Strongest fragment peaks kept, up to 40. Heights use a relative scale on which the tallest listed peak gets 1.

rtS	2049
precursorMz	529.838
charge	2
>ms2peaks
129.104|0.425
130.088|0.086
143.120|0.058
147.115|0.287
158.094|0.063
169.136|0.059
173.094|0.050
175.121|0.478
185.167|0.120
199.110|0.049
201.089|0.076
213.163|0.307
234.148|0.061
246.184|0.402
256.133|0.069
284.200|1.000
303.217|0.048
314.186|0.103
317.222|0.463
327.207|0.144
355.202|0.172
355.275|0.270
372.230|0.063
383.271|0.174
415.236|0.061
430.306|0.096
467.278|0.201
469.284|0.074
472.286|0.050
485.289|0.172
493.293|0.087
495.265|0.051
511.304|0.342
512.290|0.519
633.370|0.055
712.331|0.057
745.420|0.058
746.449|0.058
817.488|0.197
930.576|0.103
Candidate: KLALTGQSLK
Est. probability: 0.90
Modified residues: none; Chemical formula: C47H87N13O14; Monoisotopic mass: 1057.6495 Da; Intensity explained: 10%; Bond coverage: 4 of 9; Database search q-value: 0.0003; Residues the ladder does not order: L4-L9
Labelled peaks: {"y1": 147.115, "y8": 817.488, "y9": 930.576, "y1-NH3": 130.088, "y7": 746.449}

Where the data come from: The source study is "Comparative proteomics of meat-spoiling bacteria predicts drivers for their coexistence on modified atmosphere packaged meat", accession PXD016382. Conditions of this sample: material: bacterial cells; medium: meat simulation medium; time: exponential growth phase. Protease for the digest: trypsin. The instrument was Q Exactive HF-X, and the fragmentation method was HCD.